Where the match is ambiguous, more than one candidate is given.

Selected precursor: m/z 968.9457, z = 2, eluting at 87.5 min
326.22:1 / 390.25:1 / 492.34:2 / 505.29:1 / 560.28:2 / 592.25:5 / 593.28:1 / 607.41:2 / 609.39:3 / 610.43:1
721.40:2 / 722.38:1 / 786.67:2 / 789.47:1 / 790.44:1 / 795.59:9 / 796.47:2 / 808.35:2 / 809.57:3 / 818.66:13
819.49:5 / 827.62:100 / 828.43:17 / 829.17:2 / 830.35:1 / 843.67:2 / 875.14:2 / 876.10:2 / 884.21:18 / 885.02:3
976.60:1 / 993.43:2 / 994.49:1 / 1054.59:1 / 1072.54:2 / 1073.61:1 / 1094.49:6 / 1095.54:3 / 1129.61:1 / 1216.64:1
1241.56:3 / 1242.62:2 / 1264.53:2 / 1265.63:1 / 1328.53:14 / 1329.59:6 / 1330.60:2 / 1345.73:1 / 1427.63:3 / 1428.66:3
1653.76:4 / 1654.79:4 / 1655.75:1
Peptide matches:
* GLLPEVSM(ox)TQGSESDNEK (prob. 99%)
Molecular formula: C78H129N21O34S
Mass error: +1.9 ppm
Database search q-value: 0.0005
From protein: Adventurous gliding motility protein U (B9G79_11430, A0A1Z3N9J3)
Precursor neutral mass: 1935.877 Da
Order taken from the database: G1-L2, P4-E5, T9-Q10, N16-K18
Labelled peaks: 390.25 is y(3) | 492.34 is b(5)-18 | 505.29 is y(4) | 592.25 is y(5) | 593.28 is y(5) isotope | 609.39 is b(6) | 610.43 is b(6) isotope | 808.35 is y(7) | 818.66 is y(15)-18^2+ | 827.62 is y(15)^2+ | 875.14 is y(16)-18^2+ | 884.21 is y(16)^2+ | 1054.59 is b(10)-18 | 1072.54 is b(10) | 1073.61 is b(10) isotope | 1094.49 is y(10) | 1095.54 is y(10) isotope | 1129.61 is b(11) | 1216.64 is b(12) | 1241.56 is y(11) | 1242.62 is y(11) isotope | 1328.53 is y(12) | 1329.59 is y(12) isotope | 1427.63 is y(13) | 1428.66 is y(13) isotope | 1653.76 is y(15) | 1654.79 is y(15) isotope

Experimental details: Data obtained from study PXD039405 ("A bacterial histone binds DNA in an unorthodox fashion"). Sample details: organism: Bdellovibrio bacteriovorus; material: cells; extract: sucrose gradient top fraction (soluble cytosolic proteins); method: LTQ Orbitrap Velos, CID, 120 min stepped gradient. Protease: trypsin. The technique used to fragment the peptides was CID. Expect fragment mass errors of up to 0.5 m/z.